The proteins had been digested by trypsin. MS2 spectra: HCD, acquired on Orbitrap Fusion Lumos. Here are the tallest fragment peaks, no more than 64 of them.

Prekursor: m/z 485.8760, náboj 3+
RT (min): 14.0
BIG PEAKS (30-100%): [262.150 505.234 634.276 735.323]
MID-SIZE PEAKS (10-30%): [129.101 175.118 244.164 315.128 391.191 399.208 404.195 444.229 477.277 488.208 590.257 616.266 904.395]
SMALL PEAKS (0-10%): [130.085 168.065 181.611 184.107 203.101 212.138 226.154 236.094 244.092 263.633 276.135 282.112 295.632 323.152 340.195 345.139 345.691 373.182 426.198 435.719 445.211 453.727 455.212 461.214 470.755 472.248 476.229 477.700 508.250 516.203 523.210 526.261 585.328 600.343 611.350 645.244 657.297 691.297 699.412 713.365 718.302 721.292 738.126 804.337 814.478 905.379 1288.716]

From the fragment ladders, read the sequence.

Since the precursor at m/z 485.8760 has charge 3+, its neutral mass is 1454.606 Da.

Start at 19.018 (water plus a proton) and follow the y series from the C-terminus:
y1 175.118: +156.100 = R
y2 262.150: +87.032 = S
y3 391.191: +129.041 = E
y4 505.234: +114.043 = N
y5 634.276: +129.042 = E
y6 735.323: +101.047 = T
End of the y ladder to MH+: 720.29 = a gap (residues unknown)

We read the b series from the N-terminus, starting from a proton (1.007):
b2 276.135: +275.128 = a gap, perhaps F + Q, or K + M(+15.99)
b3 404.195: +128.060 = Q
b(n) 590.257: +186.062 = a gap, perhaps W, or A + D, or E + G
b(n) 721.292: +131.035 = M

So far the sequence reads <gap 275.128>Q<gap 186.062>MTENESR, with masses in place of the unread parts.

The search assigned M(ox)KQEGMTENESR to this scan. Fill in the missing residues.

Gap 275.128 -> M(ox)K (275.130)
Gap 186.062 -> EG (186.064)
Peptide mass: 1454.613 Da (calculated).

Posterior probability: 98%
Marked peaks: y4 (505.23) | y6 (735.32) | y5 (634.28) | y2 (262.15) | y3 (391.19) | b5 (590.26) | y5-H2O (616.27) | y1 (175.12) | y4-NH3 (488.21) | b3 (404.20) | internal QEG (315.13) | b2 (276.14) | y3-H2O (373.18) | b6 (721.29) | internal TEN (345.14) | internal EN (244.09) | y6-NH3 (718.30) | b6-CH4SO (657.30) | b2-CH4SO (212.14) | b7-H2O (804.34) | y8-H2O (905.38) | b5++ (295.63) | b3-CH4SO (340.20) | b5-CH4SO (526.26)